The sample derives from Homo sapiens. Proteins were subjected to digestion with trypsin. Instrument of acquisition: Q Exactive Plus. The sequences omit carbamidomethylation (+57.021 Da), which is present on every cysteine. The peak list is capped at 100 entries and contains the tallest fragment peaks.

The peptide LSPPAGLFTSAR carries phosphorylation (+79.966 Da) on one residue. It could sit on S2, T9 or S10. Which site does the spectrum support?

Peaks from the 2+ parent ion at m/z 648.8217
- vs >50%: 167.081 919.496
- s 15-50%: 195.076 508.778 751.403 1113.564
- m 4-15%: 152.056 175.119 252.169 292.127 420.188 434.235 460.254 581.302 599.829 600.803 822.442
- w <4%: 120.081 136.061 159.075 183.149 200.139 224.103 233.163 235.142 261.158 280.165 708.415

It is S2, and not T9, that fits y10++ at 508.778, y7+ at 751.403 and y9+ at 919.496. Placement on S2 fits y10++ at 508.778, y7+ at 751.403 and y9+ at 919.496; placement on S10 does not. S2 carries the modification: LS(+79.97)PPAGLFTSAR.

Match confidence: 99%
Peak annotations: y1+ 175.119, y4+ 434.235, y5+ 581.302, y7+ 751.403, y8+ 822.442, y9+ 919.496, y9++ 460.254, y10++ 508.778, b3-H3PO4+ 280.165, precursor-H3PO4++ 599.829, internal-SA 159.075, internal-LF-CO 233.163, internal-LF 261.158, Imm-F 120.081